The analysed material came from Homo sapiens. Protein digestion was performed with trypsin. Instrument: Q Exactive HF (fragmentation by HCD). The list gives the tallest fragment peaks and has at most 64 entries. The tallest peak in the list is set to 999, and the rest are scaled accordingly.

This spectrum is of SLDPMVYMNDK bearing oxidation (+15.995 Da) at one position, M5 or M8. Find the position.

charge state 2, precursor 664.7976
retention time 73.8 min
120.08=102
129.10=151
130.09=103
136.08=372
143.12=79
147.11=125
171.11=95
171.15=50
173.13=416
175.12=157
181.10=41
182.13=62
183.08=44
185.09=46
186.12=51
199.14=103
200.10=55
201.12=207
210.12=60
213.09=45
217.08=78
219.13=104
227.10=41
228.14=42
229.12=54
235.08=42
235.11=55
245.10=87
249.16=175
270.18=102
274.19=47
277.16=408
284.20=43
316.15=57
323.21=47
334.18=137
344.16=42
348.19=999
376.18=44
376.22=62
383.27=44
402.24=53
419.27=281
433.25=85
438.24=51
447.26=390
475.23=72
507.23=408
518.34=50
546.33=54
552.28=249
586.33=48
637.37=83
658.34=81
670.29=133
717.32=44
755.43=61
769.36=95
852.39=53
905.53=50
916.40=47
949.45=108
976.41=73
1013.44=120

Looking at y5 at 670.29 and y6 at 769.36, the match is with M5, not with M8. M5 is the modified position, so the peptide reads SLDPM(+15.99)VYMNDK.

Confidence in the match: 0.99
Fragment ions:
  147.11 y1
  376.18 y3
  507.23 y4
  670.29 y5
  769.36 y6
  916.40 y7
  1013.44 y8
  201.12 b2
  316.15 b3
  129.10 y1-H2O
  130.09 y1-NH3
  852.39 y7-CH4SO
  949.45 y8-CH4SO
  173.13 a2
  344.16 PM(+15.99)V internal
  136.08 Imm-Y